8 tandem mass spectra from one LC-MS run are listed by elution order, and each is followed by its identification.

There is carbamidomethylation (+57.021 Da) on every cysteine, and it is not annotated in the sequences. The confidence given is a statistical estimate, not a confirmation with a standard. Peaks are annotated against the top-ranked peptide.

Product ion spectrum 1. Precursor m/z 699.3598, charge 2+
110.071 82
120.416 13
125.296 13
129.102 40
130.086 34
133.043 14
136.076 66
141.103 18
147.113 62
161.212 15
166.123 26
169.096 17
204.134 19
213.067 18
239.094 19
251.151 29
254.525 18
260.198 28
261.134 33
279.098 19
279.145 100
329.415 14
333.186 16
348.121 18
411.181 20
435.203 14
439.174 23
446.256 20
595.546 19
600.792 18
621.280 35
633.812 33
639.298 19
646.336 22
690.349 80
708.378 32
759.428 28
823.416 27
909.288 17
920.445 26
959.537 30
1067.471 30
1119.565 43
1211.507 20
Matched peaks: 110.071 = imm. H, 129.102 = y1-H2O, 130.086 = y1-NH3, 133.043 = imm. C(cam), 147.113 = y1, 251.151 = a2, 260.198 = y2, 261.134 = b2-H2O, 279.145 = b2, 411.181 = a3, 439.174 = b3, 446.256 = y4, 621.280 = b5-H2O, 639.298 = b5, 646.336 = y6, 690.349 = precursor-H2O^2+, 759.428 = y7, 823.416 = b7, 959.537 = y9, 1067.471 = b9, 1119.565 = y10
Best hit: [+27.9949]-IHCSILAEDAIK - fairly confident, 85%
Matched intensity: 62%
Neutral mass: 1396.705 Da

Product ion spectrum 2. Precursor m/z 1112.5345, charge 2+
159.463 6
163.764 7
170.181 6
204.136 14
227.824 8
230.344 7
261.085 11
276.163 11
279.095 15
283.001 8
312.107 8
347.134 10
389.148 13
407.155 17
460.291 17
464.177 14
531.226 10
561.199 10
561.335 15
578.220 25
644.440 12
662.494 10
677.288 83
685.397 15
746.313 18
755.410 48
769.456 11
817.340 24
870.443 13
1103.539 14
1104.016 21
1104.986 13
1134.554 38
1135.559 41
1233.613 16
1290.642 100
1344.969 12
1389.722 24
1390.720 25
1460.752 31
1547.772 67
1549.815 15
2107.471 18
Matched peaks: 261.085 = b2-H2O, 276.163 = y2, 279.095 = b2, 389.148 = b3-H2O, 407.155 = b3, 460.291 = y4, 464.177 = b4, 561.199 = b5-NH3, 561.335 = y5, 578.220 = b5, 677.288 = b6, 746.313 = b7-H2O, 755.410 = y7, 817.340 = b8-H2O, 870.443 = y8, 1103.539 = precursor-H2O^2+, 1104.016 = precursor-NH3^2+, 1134.554 = y10, 1135.559 = y10 M+1, 1233.613 = y11, 1290.642 = y12, 1389.722 = y13, 1390.720 = y13 M+1, 1460.752 = y14, 1547.772 = y15
Best hit: [+27.9949]-YSQGNVSAVGVTYDGHTALTR - fairly confident, 90%
Matched intensity: 79%
Neutral mass: 2223.054 Da

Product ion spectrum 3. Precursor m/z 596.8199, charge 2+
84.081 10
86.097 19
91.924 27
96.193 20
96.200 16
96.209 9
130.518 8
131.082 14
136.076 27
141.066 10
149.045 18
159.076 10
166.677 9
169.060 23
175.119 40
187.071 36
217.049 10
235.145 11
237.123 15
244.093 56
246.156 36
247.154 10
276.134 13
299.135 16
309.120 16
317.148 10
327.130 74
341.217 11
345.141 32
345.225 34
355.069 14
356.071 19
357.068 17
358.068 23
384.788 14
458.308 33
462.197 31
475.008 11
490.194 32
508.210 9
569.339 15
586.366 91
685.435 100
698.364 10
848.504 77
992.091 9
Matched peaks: 86.097 = imm. L/I, 136.076 = imm. Y, 159.076 = a2, 169.060 = b2-H2O, 175.119 = y1, 187.071 = b2, 244.093 = b3, 246.156 = y2, 317.148 = a4, 327.130 = b4-H2O, 341.217 = internal-VQI, 345.141 = b4, 345.225 = y3, 458.308 = y4, 490.194 = b5-H2O, 508.210 = b5, 569.339 = y5-NH3, 586.366 = y5, 685.435 = y6, 848.504 = y7
Best hit: [+27.9949]-SAGTYVQIVAR - fairly confident, 90%
Matched intensity: 67%
Neutral mass: 1191.625 Da

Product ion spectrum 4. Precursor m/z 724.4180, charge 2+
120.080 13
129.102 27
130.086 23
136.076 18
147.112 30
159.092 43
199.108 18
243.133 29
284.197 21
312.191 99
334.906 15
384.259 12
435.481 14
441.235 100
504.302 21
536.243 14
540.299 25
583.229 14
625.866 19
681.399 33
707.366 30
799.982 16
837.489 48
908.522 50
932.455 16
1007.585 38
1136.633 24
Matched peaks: 129.102 = y1-H2O, 130.086 = y1-NH3, 147.112 = y1, 199.108 = b2, 243.133 = internal-LE, 284.197 = a3, 312.191 = b3, 441.235 = b4, 504.302 = y10^2+, 540.299 = b5, 681.399 = y6, 837.489 = y8, 908.522 = y9, 1007.585 = y10, 1136.633 = y11
Best hit: [+27.9949]-AVLEVAGVHNVLAK - fairly confident, 90%
Matched intensity: 72%
Neutral mass: 1446.821 Da

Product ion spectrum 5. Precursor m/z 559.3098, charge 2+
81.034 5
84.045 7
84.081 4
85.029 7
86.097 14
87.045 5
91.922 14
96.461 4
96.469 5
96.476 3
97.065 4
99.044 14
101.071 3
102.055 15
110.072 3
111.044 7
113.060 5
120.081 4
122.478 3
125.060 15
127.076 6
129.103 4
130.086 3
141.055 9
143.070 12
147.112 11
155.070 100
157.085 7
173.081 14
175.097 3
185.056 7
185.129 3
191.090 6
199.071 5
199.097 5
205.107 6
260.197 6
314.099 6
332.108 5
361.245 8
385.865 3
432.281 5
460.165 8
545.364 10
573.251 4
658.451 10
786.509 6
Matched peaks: 84.045 = imm. E-H2O, 84.081 = imm. K-NH3, 86.097 = imm. L/I, 101.071 = imm. Q, 102.055 = imm. E, 129.103 = y1-H2O, 130.086 = y1-NH3, 147.112 = y1, 185.056 = b2-H2O, 260.197 = y2, 314.099 = b3-H2O, 332.108 = b3, 361.245 = y3, 432.281 = y4, 460.165 = b4, 545.364 = y5, 573.251 = b5, 658.451 = y6, 786.509 = y7
Best hit: [+27.9949]-SSEQILATLK - fairly confident, 90%
Matched intensity: 33%
Neutral mass: 1116.605 Da

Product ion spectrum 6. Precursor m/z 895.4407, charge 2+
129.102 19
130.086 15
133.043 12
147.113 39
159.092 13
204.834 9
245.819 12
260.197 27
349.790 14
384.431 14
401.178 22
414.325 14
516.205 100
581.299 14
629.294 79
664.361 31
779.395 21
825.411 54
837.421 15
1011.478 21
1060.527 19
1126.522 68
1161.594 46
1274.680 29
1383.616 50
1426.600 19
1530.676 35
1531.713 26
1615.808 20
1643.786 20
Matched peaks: 129.102 = y1-H2O, 130.086 = y1-NH3, 147.113 = y1, 159.092 = imm. W, 260.197 = y2, 401.178 = b3, 516.205 = b4, 581.299 = y9^2+, 629.294 = b5, 664.361 = y5, 779.395 = y6, 825.411 = b7, 1011.478 = b8, 1126.522 = b9, 1161.594 = y9, 1274.680 = y10, 1383.616 = b11, 1530.676 = b12, 1643.786 = b13
Best hit: [+27.9949]-RTDDIPVWDQEFLK - fairly confident, 85%
Matched intensity: 80%
Neutral mass: 1788.867 Da

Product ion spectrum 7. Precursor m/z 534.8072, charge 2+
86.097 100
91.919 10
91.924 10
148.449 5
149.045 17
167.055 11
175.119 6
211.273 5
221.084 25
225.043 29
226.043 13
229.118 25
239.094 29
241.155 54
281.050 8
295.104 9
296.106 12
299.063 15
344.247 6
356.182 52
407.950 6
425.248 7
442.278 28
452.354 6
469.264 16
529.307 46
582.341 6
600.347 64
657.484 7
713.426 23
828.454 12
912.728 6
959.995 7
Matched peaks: 86.097 = imm. L/I, 175.119 = y1, 229.118 = internal-LD, 241.155 = b2, 356.182 = b3, 425.248 = y4-NH3, 442.278 = y4, 469.264 = b4, 529.307 = y5, 582.341 = y6-H2O, 600.347 = y6, 713.426 = y7, 828.454 = y8
Best hit: [+27.9949]-VLDLASPIGR - fairly confident, 90%
Matched intensity: 65%
Neutral mass: 1067.600 Da

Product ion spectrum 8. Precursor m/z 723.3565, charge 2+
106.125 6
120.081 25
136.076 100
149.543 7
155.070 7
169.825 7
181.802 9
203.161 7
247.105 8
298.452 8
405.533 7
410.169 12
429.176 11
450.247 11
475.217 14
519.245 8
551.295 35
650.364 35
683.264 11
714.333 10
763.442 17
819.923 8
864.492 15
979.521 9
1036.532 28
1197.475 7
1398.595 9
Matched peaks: 120.081 = imm. F, 136.076 = imm. Y, 247.105 = b2, 410.169 = b3, 450.247 = y4, 551.295 = y5, 650.364 = y6, 683.264 = b6, 763.442 = y7, 864.492 = y8, 979.521 = y9, 1036.532 = y10
Best hit: [+27.9949]-AFYGDTLVTGFAR - fairly confident, 90%
Matched intensity: 71%
Neutral mass: 1444.698 Da

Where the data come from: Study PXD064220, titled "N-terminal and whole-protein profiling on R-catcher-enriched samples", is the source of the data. Peptides were generated by digestion with trypsin. Mass spectrometer Q Exactive, fragmentation HCD.